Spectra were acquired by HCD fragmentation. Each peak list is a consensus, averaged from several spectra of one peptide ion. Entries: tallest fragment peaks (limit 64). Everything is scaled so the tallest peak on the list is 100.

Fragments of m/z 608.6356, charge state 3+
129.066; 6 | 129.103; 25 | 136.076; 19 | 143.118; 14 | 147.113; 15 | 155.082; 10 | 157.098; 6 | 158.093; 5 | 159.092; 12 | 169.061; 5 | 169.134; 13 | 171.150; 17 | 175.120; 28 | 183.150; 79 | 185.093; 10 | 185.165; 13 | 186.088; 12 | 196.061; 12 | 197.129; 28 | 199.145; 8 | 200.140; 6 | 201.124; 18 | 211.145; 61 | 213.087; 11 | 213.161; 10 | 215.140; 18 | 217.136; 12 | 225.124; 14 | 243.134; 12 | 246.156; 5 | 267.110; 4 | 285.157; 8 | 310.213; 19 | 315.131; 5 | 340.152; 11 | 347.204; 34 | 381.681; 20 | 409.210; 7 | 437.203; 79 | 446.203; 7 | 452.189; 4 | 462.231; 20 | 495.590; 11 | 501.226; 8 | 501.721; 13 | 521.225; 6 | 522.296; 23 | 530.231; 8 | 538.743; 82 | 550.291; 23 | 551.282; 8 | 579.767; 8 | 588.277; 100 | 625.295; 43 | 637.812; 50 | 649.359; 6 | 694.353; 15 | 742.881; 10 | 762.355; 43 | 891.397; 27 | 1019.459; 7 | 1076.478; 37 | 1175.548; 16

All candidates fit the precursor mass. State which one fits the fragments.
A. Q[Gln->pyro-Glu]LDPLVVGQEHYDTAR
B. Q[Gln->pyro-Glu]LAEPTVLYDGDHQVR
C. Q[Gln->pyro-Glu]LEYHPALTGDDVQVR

Candidate A, Q[Gln->pyro-Glu]LDPLVVGQEHYDTAR. b and y ion matches: 22 for A, 2 for B and 2 for C.

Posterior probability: 99%
Peak identities:
y1	175.120
y2	246.156
y3	347.204
y4	462.231
y5	625.295
y6	762.355
y6^2	381.681
y7	891.397
y7^2	446.203
y8	1019.459
y9	1076.478
y9^2	538.743
y10	1175.548
y10^2	588.277
y11^2	637.812
y12^2	694.353
y13^2	742.881
y13^3	495.590
b2	225.124
b3	340.152
b4	437.203
b5	550.291
b6	649.359
y1-17	158.093
y8-18^2	501.226
y8-17^2	501.721
y9-17^2	530.231
y10-17^2	579.767
a2	197.129
a4	409.210
a5	522.296
internal-VG-28	129.103
internal-VG	157.098
internal-VV-28	171.150
internal-PL-28	183.150
internal-DP-28	185.093
internal-LV-28	185.165
internal-GQ	186.088
internal-VV	199.145
internal-PL	211.145
internal-DP	213.087
internal-LV	213.161
internal-EH	267.110
internal-VGQ	285.157
internal-PLV	310.213
internal-GQE	315.131
internal-GQEH	452.189
immonium Y	136.076